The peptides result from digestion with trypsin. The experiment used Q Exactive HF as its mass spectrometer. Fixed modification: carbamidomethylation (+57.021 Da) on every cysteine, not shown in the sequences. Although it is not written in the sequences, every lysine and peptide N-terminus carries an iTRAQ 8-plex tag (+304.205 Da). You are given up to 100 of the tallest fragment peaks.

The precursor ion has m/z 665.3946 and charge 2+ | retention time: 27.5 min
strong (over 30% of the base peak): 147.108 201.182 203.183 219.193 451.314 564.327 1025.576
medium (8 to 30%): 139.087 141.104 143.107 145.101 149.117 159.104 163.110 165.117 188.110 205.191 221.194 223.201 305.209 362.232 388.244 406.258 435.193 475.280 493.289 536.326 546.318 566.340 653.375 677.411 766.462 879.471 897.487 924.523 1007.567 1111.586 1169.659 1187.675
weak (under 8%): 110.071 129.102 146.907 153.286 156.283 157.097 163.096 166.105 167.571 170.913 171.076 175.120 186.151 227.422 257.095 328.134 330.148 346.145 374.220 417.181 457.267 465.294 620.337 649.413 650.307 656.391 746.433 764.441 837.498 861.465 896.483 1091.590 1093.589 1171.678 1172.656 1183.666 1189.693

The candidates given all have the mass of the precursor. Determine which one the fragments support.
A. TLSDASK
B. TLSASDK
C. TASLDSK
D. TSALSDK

Selected: D, TSALSDK.

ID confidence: 99%
Peak identities: tag ion 305.209; b1 406.258; y1 451.314; a2 465.294; b2-H2O 475.280; b2 493.289; a3 536.326; b3-H2O 546.318; b3 564.327; y2 566.340; a4 649.413; y3 653.375; prec-H2O 2+ 656.391; b4 677.411; b5-H2O 746.433; b5 764.441; y4 766.462; y5 837.498; b6-H2O 861.465; b6 879.471; y6 924.523